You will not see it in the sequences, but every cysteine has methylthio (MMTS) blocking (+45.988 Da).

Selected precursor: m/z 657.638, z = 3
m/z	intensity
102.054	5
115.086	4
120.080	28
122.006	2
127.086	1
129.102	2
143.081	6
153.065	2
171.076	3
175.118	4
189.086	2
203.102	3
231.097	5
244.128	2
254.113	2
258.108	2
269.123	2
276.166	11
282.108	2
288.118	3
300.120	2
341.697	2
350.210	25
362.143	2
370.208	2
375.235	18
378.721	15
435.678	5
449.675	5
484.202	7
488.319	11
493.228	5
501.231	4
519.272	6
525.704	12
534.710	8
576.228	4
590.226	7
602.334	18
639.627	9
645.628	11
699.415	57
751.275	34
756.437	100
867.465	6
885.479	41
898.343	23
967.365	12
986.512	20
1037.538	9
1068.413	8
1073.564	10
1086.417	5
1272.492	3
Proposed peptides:
1) AADKDTCFSTEGPNLVTR (0.99)
Modified residues: only the fixed ones
Elemental formula: C81H131N23O30S2
Share of listed intensity explained: 80%
Backbone bonds with an ion: 12 of 17
Residues the ladder does not order: K4-D5, T6-C7, S9-T10, P13-N14
Peak assignments:
102.054	5	imm. E
115.086	4	a2
120.080	28	imm. F
122.006	2	?
127.086	1	?
129.102	2	?
143.081	6	b2
153.065	2	?
171.076	3	int ST-18
175.118	4	y1
189.086	2	int ST
203.102	3	int TE-28
231.097	5	int TE
244.128	2	int DK
254.113	2	?
258.108	2	b3
269.123	2	int GPN
276.166	11	y2
282.108	2	?
288.118	3	int TEG
300.120	2	?
341.697	2	y6-17(2+)
350.210	25	y6(2+)
362.143	2	?
370.208	2	y7-17(2+)
375.235	18	y3
378.721	15	y7(2+)
435.678	5	?
449.675	5	b8(2+)
484.202	7	b5-17
488.319	11	y4
493.228	5	?
501.231	4	b5
519.272	6	?
525.704	12	?
534.710	8	b10-18(2+)
576.228	4	?
590.226	7	?
602.334	18	?
639.627	9	?
645.628	11	?
699.415	57	y6
751.275	34	b7
756.437	100	y7
867.465	6	y8-18
885.479	41	y8
898.343	23	b8
967.365	12	b9-18
986.512	20	?
1037.538	9	?
1068.413	8	b10-18
1073.564	10	y10
1086.417	5	b10
1272.492	3	b12

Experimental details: Digestion enzyme: trypsin. Spectra were acquired on LTQ Orbitrap Elite.